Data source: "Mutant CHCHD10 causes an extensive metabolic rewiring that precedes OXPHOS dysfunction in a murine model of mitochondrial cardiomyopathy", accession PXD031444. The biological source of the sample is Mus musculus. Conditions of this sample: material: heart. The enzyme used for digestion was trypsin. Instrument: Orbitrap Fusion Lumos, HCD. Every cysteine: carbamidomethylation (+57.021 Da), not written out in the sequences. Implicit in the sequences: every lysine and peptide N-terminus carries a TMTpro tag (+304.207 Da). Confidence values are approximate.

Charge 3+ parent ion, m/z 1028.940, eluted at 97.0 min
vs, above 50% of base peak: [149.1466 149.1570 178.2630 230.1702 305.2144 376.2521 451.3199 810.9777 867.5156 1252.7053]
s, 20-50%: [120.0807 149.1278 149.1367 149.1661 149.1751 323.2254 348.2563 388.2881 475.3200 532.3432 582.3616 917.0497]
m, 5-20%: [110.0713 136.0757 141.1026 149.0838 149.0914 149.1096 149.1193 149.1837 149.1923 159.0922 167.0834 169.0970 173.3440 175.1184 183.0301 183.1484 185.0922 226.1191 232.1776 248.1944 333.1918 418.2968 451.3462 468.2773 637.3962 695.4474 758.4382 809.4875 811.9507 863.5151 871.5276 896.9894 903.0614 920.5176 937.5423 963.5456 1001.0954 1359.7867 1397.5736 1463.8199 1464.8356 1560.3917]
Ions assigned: {"y1": 451.3199, "y2": 582.3616, "y3": 695.4474, "y4": 809.4875, "y5": 937.5423, "y8": 1252.7053, "b1": 376.2521, "b2": 475.3200, "b3": 532.3432, "b5": 758.4382, "b6": 871.5276, "b10²⁺": 810.9777, "b11²⁺": 867.5156, "b12²⁺": 917.0497, "b14²⁺": 1001.0954, "y5-NH3": 920.5176, "a1": 348.2563, "int. PA-CO": 141.1026, "int. PA": 169.0970, "immonium F": 120.0807, "tag ion": 305.2144}
Interpretation: AVGPEITKTDLVPAFQNLMK 99%
Molecular formula: C122[13C]21H237N27[15N]6O38S
Monoisotopic mass: 3083.7875 Da
Backbone bonds with an ion: 14 of 19
Measured neutral mass: 3083.798 Da
Stretches of unproven order: P4-E5, T7-D10, P13-A14